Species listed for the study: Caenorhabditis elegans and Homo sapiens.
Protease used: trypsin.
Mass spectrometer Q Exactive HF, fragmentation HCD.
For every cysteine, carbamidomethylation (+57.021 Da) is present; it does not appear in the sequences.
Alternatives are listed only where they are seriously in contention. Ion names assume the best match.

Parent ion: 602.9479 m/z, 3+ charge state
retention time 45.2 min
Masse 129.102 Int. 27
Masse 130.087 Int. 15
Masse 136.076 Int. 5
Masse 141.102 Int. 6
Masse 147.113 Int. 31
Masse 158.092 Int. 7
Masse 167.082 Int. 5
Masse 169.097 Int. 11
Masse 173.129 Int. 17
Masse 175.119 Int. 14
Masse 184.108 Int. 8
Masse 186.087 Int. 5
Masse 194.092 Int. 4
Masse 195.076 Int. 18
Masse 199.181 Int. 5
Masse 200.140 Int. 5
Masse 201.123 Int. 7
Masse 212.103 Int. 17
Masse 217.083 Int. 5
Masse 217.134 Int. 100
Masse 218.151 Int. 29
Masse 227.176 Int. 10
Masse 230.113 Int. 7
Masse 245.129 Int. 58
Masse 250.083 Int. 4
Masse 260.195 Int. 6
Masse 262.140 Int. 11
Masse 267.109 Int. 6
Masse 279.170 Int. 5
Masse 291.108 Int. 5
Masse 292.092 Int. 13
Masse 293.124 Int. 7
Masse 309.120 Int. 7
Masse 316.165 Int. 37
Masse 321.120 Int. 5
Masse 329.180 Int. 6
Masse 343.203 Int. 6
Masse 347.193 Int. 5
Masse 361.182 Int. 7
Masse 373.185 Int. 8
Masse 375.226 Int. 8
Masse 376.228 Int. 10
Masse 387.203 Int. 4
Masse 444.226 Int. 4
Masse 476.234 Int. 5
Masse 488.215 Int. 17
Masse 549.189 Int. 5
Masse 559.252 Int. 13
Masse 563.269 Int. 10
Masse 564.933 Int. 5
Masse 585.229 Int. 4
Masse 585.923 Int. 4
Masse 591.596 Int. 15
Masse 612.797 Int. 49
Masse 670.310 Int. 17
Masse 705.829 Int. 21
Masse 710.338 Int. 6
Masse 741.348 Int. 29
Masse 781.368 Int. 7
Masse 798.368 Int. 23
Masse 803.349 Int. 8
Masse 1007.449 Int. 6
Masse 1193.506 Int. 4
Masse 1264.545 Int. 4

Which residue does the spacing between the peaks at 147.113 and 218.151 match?
Subtraction gives 71.038, which matches the residue mass of alanine (A) (71.037).

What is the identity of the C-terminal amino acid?
K, lysine.

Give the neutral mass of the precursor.
From (m/z − 1.00728) × 3 we get 1805.822 Da.

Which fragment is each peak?
147.11  y1 +K
218.15  y2 +A
347.19  y3 +E
476.23  y4 +E
563.27  y5 +S
710.34  y6 +F
781.37  y7 +A
612.80  y11(2+)
670.31  y12(2+) +D
705.83  y13(2+) +A
741.35  y14(2+) +A
798.37  y15(2+) +N
564.93  y16(3+) +P
212.10  b2 +NP
129.10  y1-H2O
130.09  y1-NH3
200.14  y2-H2O
201.12  y2-NH3
329.18  y3-H2O
194.09  b2-H2O
195.08  b2-NH3
309.12  b3-NH3
184.11  a2

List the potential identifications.
NPNAADSRAEAFSEEAK
Estimated confidence: firm